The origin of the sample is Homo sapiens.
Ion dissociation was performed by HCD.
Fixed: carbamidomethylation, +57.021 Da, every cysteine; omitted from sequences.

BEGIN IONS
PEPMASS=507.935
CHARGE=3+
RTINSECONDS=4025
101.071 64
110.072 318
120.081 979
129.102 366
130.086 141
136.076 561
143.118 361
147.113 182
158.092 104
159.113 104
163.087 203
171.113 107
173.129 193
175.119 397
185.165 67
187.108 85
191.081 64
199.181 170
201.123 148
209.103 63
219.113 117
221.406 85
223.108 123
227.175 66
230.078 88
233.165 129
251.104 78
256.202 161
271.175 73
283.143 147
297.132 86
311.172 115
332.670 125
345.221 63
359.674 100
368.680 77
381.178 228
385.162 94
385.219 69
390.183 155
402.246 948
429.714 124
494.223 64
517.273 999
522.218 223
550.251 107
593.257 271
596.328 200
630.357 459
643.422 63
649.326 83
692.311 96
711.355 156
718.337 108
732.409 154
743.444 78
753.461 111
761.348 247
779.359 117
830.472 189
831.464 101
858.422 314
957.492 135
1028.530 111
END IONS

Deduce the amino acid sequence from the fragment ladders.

Precursor m/z = 507.935, charge = 3+, neutral mass = 1520.783 Da.

y ladder, starting at 19.018 for water plus a proton, read from the C-terminus:
y1 175.119: +156.101 = R
y3 345.221: +170.102 = a gap that fits A + V, or G + L/I (order open)
y4 402.246: +57.025 = G
y5 517.273: +115.027 = D
y6 630.357: +113.084 = L/I
y7 743.444: +113.087 = L/I
y8 830.472: +87.028 = S
MH+ minus the last y ion: 691.32 = a gap (residues unknown)

From a start of one proton (1.007), the b ions read from the N-terminal end:
b1 191.081: +190.074 = F with the terminal +43.01
b3 385.162: +194.081 = a gap that fits G + H (order open)
b4 522.218: +137.056 = H
b5 593.257: +71.039 = A
b7 779.359: +186.102 = a gap that fits S + V (order open)

The complement of y 830.472 lies 99.07 from b 593.257: V

These singly charged ions give only part of the sequence: [+43.0058]-F[194.081 Da]HAVSLLDG[170.102 Da]R. L stands for leucine or isoleucine, which have the same mass.

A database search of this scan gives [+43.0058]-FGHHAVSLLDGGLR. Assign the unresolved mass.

- GH: calculated 194.080, observed 194.081
- GL: calculated 170.106, observed 170.102
Peptide mass: 1520.785 Da (calculated).

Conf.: confident, 99%
Interpreted peaks: {"175.119": "y1", "345.221": "y3", "402.246": "y4", "517.273": "y5", "630.357": "y6", "743.444": "y7", "830.472": "y8", "191.081": "b1", "385.162": "b3", "522.218": "b4", "593.257": "b5", "297.132": "b5++", "779.359": "b7", "390.183": "b7++", "158.092": "y1-NH3", "271.175": "y2-NH3", "385.219": "y4-NH3", "761.348": "b7-H2O", "381.178": "b7-H2O++", "163.087": "a1", "494.223": "a4", "143.118": "int. AV-CO", "159.113": "int. VS-CO", "171.113": "int. AV", "173.129": "int. SL-CO", "187.108": "int. VS", "199.181": "int. LL-CO", "201.123": "int. SL", "209.103": "int. HA", "227.175": "int. LL", "230.078": "int. DGG", "110.072": "imm. H", "120.081": "imm. F"}